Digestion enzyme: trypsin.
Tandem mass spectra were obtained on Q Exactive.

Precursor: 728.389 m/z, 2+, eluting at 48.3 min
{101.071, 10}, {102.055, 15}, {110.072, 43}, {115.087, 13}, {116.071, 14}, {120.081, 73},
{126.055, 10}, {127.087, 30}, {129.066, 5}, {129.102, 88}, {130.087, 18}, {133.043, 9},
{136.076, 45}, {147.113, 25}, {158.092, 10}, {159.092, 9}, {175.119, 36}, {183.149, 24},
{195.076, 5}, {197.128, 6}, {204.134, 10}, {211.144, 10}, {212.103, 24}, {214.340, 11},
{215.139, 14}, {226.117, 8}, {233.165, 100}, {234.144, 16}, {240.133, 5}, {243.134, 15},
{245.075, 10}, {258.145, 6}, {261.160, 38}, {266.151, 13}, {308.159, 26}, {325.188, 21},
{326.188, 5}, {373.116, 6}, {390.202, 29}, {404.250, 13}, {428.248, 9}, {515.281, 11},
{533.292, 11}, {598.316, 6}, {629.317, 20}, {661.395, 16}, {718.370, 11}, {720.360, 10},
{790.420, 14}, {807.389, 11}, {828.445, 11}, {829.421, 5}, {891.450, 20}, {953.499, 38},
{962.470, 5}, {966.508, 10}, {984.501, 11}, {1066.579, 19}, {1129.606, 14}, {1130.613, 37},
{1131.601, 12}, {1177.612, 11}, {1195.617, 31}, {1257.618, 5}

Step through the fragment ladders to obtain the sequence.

Precursor at m/z 728.389 and 2+, hence neutral mass 1454.763 Da.

y ladder (C-terminus first), start = water + proton (19.018):
y1 147.113: +128.095 = K
y2 234.144: +87.031 = S
y4 404.250: +170.106 = a mass that would fit A + V, or G + L/I
y5 533.292: +129.042 = E
y6 661.395: +128.103 = K
y7 790.420: +129.025 = E
y8 953.499: +163.079 = Y
y9 1066.579: +113.080 = L/I
y10 1195.617: +129.038 = E
Gap from the last y ion to MH+: 260.15 = a mass that would fit F + L/I

b ladder from the N-terminus, baseline proton = 1.007:
b2 261.160: +260.153 = a mass that would fit F + L/I
b3 390.202: +129.042 = E

Result: <260.153>ELYEKE<170.106>SK, incomplete where a mass is shown. L stands for leucine or isoleucine, which have the same mass.

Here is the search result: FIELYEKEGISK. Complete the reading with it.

The gap of 260.153 is FI, calculated 260.152.
The gap of 170.106 is GI, calculated 170.106.
Whole peptide: calculated 1454.766 Da, measured 1454.763.

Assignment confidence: secure, 99%
Ion assignments: y(1) = 147.113; y(2) = 234.144; y(4) = 404.250; y(5) = 533.292; y(6) = 661.395; y(7) = 790.420; y(8) = 953.499; y(9) = 1066.579; y(10) = 1195.617; y(10)++ = 598.316; b(2) = 261.160; b(3) = 390.202; y(1)-H2O = 129.102; y(1)-NH3 = 130.087; y(5)-H2O = 515.281; y(10)-H2O = 1177.612; a(2) = 233.165; internal-IE-CO = 215.139; internal-EK-H2O = 240.133; internal-IE = 243.134; internal-EK = 258.145; internal-KEGI = 428.248; immonium E = 102.055; immonium F = 120.081; immonium Y = 136.076